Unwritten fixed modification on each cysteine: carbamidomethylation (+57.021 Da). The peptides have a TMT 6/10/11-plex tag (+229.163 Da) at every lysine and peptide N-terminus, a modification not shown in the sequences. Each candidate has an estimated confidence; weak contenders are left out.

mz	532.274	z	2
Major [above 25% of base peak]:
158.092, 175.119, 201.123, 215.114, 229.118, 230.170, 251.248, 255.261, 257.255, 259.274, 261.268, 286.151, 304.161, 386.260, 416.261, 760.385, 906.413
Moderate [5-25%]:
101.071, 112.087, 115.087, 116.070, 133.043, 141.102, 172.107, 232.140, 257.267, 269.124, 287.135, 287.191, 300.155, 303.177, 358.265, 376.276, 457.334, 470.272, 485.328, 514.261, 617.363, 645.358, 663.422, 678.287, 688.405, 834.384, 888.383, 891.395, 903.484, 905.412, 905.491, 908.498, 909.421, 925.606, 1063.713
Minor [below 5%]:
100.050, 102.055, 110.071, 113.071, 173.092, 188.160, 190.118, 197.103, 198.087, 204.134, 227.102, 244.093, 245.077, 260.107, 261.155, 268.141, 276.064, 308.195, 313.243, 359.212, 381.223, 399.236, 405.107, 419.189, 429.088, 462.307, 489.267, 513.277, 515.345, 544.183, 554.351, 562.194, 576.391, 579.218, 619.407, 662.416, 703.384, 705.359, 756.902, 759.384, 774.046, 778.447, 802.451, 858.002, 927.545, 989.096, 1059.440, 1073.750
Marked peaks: y1 175.119, y2 304.161, y3 419.189, y4 579.218, y5 678.287, b1 287.191, b2 386.260, b3 485.328, b4 645.358, b5 760.385, y1-NH3 158.092, y2-H2O 286.151, y2-NH3 287.135, y4-NH3 562.194, a2 358.265, a3 457.334, a4 617.363, int CDE 405.107, E immonium 102.055, R-NH3 immonium 112.087, C(cam) immonium 133.043, tag ion 230.170
Sequence: GVVCDER
Conf.: near certain
Close rivals: none
PTMs: only the fixed ones
Formula: C40[13C]4H75N12[15N]O15S
Matched intensity: 32%
Bonds covered: 6 of 6
Species: Mytilus galloprovincialis
Neutral mass: 1062.533 Da

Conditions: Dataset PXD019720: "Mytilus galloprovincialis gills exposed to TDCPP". Taxonomy: Mytilus galloprovincialis. Recorded for this sample: run type: fraction series; material: gills; mixed conditions: control, solvent control (acetone) and TDCPP 10 µg/L at 7 and 28 days; extract: high pH reversed-phase peptide fraction; fraction: fraction 1. The proteins underwent trypsin digestion. Spectrometer: LTQ Orbitrap Elite.